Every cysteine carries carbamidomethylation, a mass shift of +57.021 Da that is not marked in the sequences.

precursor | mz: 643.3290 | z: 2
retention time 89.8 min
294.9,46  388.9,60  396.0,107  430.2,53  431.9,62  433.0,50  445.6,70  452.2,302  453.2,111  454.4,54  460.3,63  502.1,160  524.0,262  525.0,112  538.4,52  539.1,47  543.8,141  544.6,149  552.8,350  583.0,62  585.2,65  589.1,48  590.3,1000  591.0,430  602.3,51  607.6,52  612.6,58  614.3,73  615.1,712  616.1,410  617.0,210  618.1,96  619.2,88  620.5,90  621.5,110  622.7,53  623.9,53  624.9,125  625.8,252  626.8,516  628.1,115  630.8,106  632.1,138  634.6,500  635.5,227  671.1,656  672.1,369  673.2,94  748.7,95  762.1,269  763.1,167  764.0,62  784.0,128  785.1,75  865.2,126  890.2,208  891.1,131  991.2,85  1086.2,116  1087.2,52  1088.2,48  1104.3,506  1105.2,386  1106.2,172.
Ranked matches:
* AGMELLFQTIY, probability 99%
Modifications: none | Chemical formula: C60H92N12O17S | Precursor mass error: +0.8 ppm | Explained intensity: 41% | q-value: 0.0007 | Termini: one end was not made by the enzyme | Residues the ladder does not order: A1-E4
Assigned peaks: 294.9 = y2; 396.0 = y3; 524.0 = y4; 671.1 = y5; 388.9 = b4; 502.1 = b5; 615.1 = b6; 762.1 = b7; 890.2 = b8; 991.2 = b9; 1104.3 = b10; 634.6 = prec-H2O 2+; 525.0 = y4 M+1; 672.1 = y5 M+1; 763.1 = b7 M+1; 891.1 = b8 M+1; 1105.2 = b10 M+1

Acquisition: Peptides were generated by digestion with trypsin. The experiment used CID for fragmentation. Low-resolution MS/MS; allow 0.5 m/z on fragment masses.